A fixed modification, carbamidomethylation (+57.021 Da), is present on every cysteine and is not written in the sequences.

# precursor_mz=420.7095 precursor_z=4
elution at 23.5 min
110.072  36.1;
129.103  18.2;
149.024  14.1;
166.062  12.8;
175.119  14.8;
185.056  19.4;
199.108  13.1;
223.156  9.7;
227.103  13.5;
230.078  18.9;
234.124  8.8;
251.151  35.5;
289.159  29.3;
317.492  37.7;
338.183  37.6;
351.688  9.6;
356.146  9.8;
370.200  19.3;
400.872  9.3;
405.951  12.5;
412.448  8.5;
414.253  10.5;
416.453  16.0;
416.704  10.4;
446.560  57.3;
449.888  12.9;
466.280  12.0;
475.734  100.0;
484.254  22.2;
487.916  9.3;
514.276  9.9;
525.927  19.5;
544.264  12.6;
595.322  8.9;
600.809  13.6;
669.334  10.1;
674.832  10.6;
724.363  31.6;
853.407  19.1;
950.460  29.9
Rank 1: DNIHLHPEEEKYR [very strong, 99%]
Chemical formula: C73H110N22O24; Bond coverage: 11 of 12; Source protein: UBX domain-containing protein 6 (UBXN6, Q9BZV1); Location: 183-195; Species: Homo sapiens; Observed mass: 1678.809 Da; Order taken from the database: D1-N2
Peak identities:
110.072  immonium H
175.119  y1
199.108  internal PE-28
223.156  internal IH-28
227.103  internal PE
230.078  b2
251.151  internal IH
289.159  y4-18(2+)
317.492  y7(3+)
338.183  y2
356.146  internal PEE
400.872  y9(3+)
416.453  precursor-17(4+)
416.704  precursor-17(4+) isotope
446.560  y10(3+)
466.280  y3
475.734  y7(2+)
484.254  y11(3+)
544.264  y8(2+)
595.322  y4
600.809  y9(2+)
669.334  y10(2+)
724.363  y5
853.407  y6
950.460  y7

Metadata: The sample was taken from Homo sapiens. Spectra were acquired by HCD fragmentation.